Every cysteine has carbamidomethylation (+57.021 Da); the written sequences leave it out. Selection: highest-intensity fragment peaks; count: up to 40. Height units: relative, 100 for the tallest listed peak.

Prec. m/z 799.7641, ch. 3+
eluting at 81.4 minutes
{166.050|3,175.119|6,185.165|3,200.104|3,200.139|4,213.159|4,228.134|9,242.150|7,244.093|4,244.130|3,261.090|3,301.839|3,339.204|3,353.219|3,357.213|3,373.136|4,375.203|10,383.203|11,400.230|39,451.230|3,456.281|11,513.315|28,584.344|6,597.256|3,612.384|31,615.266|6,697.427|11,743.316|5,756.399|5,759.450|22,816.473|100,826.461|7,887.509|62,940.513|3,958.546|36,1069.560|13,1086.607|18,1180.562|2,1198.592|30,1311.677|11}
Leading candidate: DKLVQIENEELQAAGFVLPGAR (almost certain)
Molecular formula: C106H173N29O34
Error: +0.2 ppm
Cleavages seen: 18 of 21
Organism: Sordaria macrospora
Order not fixed by the main ion series: D1-K2, P19-A21
What each peak is: y1 (175.12), int. LV-CO (185.17), int. QA (200.10), int. VQ-CO (200.14), int. LV (213.16), int. VQ (228.13), int. QI (242.15), int. EN (244.09), b2 (244.13), b3-H2O (339.20), b3 (357.21), int. ENE (373.14), int. AGFV (375.20), y4-NH3 (383.20), y4 (400.23), b4 (456.28), y5 (513.32), b5 (584.34), y6 (612.38), b6 (697.43), y7 (759.45), y8 (816.47), b7 (826.46), y9 (887.51), b8 (940.51), y10 (958.55), b9 (1069.56), y11 (1086.61), b10 (1198.59), b11 (1311.68)

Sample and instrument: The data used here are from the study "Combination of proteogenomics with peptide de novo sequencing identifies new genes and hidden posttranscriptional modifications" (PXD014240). organism=Sordaria macrospora. Conditions of this sample: strain: R19027 (wild type); genotype: wild type; genome: PRJNA391581; material: mycelium; time: 7 days; medium: BMM liquid medium; method: trypsin digestion, pH 8. Protease for the digest: trypsin.